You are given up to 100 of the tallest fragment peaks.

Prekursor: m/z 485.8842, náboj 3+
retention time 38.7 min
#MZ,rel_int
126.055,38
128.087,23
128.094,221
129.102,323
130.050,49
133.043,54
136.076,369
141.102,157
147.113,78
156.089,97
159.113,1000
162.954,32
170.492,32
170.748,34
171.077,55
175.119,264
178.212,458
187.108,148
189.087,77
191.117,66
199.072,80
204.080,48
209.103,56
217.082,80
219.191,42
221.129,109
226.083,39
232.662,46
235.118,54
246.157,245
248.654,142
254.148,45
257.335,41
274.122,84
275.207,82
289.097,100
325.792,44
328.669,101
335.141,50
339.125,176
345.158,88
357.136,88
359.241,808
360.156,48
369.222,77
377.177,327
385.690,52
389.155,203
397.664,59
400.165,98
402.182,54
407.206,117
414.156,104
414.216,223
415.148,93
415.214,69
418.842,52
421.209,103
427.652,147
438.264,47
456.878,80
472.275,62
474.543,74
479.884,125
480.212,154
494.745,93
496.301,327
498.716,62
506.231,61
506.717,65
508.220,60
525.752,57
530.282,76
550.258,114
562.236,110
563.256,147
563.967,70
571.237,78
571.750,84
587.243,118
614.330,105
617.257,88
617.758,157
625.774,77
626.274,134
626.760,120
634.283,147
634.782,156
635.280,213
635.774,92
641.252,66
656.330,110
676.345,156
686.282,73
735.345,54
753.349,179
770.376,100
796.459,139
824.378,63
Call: SVQEFANC[Carbamidomethyl]HLAR, carrying an aluminium ion in place of three protons (+23.958 Da) at an undetermined site (prob. 0.90)
Ion assignments:
imm C(cam): 133.043
a2: 159.113
y1: 175.119
b2: 187.108
y2: 246.157
y4^2+: 248.654
y5^2+: 328.669
y3: 359.241
y6-NH3^2+: 377.177
y6^2+: 385.690
y7^2+: 421.209
p-H2O^3+: 479.884
p-NH3^3+: 480.212
y8^2+: 494.745
y4: 496.301
y9-H2O^2+: 562.236
y10-H2O^2+: 626.274
y10-NH3^2+: 626.760
y10^2+: 635.280
y5: 656.330
b6: 686.282
y6-NH3: 753.349
y6: 770.376
y7-NH3: 824.378

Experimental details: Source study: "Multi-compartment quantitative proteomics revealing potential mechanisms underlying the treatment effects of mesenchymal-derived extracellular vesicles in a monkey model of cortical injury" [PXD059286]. Organism of origin: Macaca mulatta. Cleavage enzyme: trypsin. MS instrument: Orbitrap Fusion Lumos | fragmentation: HCD.